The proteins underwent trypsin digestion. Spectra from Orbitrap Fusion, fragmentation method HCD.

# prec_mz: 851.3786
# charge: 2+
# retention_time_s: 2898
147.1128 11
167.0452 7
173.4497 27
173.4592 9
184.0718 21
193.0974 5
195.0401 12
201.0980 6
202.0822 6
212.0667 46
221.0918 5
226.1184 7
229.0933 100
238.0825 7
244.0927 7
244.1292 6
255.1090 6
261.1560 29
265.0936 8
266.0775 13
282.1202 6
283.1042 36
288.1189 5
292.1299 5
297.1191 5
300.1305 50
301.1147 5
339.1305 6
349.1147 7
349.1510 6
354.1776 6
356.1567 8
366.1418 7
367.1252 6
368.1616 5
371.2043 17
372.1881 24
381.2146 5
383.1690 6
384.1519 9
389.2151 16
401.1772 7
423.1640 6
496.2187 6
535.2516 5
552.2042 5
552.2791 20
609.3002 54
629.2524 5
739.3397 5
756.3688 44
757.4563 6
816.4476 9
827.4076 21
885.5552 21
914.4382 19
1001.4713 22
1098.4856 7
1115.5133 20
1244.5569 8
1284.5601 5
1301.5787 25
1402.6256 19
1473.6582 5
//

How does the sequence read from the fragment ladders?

The neutral mass of the precursor (m/z 851.3786, 2+) is 1700.743 Da.

Take water plus a proton (19.018) as the start and read the y series from the C-terminus:
y1 147.1128: +128.0950 = K
y2 261.1560: +114.0432 = N
y3 389.2151: +128.0591 = Q
y4 552.2791: +163.0640 = Y
y5 609.3002: +57.0211 = G
y6 756.3688: +147.0686 = F
y7 827.4076: +71.0388 = A
y8 914.4382: +87.0306 = S
y9 1001.4713: +87.0331 = S
y10 1115.5133: +114.0420 = N
y11 1244.5569: +129.0436 = E
y12 1301.5787: +57.0218 = G
y13 1402.6256: +101.0469 = T
y14 1473.6582: +71.0326 = A
Interval from the last y ion to the full peptide (MH+): 228.09 = possibly D + L/I, or E + V, or M + P, or N + N

Reading from the N-terminal end, the b series starts at a proton (1.007):
b2 229.0933: +228.0860 = possibly M + P, or N + N
b3 300.1305: +71.0372 = A
b4 401.1772: +101.0467 = T

So far the sequence reads <228.0860>ATGENSSAFGYQNK, with masses in place of the unread parts.

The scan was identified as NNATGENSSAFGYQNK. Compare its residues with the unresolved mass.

The gap of 228.0860 is NN, calculated 228.086.
Its calculated mass is 1700.739 Da, and the precursor gives 1700.743.

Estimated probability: 0.99
Peak labels:
229.0933 → b2
609.3002 → y5
300.1305 → b3
212.0667 → b2-NH3
756.3688 → y6
283.1042 → b3-NH3
261.1560 → y2
1301.5787 → y12
372.1881 → y3-NH3
1001.4713 → y9
827.4076 → y7
184.0718 → int. NS-H2O
552.2791 → y4
1115.5133 → y10
914.4382 → y8
1402.6256 → y13
371.2043 → y3-H2O
389.2151 → y3
147.1128 → y1
384.1519 → b4-NH3
1244.5569 → y11
244.0927 → int. EN
401.1772 → b4
1098.4856 → y10-NH3
383.1690 → b4-H2O
244.1292 → y2-NH3
202.0822 → int. NS
282.1202 → b3-H2O
496.2187 → int. FGYQ
201.0980 → a2
349.1510 → int. GYQ
292.1299 → int. YQ
1473.6582 → y14
368.1616 → int. FGY
535.2516 → y4-NH3
739.3397 → y6-NH3
288.1189 → int. TGE
193.0974 → int. GY-CO
221.0918 → int. GY
1284.5601 → y12-NH3
301.1147 → int. GEN